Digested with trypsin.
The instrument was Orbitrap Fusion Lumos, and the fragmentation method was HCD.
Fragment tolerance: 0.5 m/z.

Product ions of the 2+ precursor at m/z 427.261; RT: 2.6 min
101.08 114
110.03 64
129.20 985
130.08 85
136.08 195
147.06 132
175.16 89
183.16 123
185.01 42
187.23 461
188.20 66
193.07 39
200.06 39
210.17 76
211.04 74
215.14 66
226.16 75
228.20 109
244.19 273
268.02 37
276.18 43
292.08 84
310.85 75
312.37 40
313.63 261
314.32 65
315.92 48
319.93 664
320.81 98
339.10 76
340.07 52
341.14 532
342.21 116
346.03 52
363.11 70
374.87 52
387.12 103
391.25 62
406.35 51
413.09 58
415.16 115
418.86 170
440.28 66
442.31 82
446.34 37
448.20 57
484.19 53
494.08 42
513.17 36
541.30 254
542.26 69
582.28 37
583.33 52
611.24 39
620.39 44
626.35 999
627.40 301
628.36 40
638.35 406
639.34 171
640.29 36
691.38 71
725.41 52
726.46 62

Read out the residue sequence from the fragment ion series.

Taking the precursor at m/z 427.261 with its charge of 2+, we get a neutral mass of 852.507 Da.

Starting from water plus a proton (19.018), the y series reads from the C-terminus:
y1 147.06: +128.04 = K/Q
y2 244.19: +97.13 = P
y3 341.14: +96.95 = P
y4 442.31: +101.17 = T
y6 626.35: +184.04 = maybe A + L/I, or P + S; order not shown
y7 725.41: +99.06 = V
Remaining mass between the last y ion and MH+: 128.10 = K/Q

These steps get as far as (K/Q)V[184.04]TPP(K/Q), leaving the gaps open.

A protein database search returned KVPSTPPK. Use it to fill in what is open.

PS accounts for the 184.04 gap (calc. 184.085).
The peptide's calculated mass is 852.507 Da.

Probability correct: 0.99
Matched peaks: y1 at 147.06; y2 at 244.19; y3 at 341.14; y4 at 442.31; y6 at 626.35; y6(2+) at 313.63; y7 at 725.41; b2 at 228.20; y1-18 at 129.20; y2-18 at 226.16; b2-18 at 210.17; a1 at 101.08; y6 13C at 627.40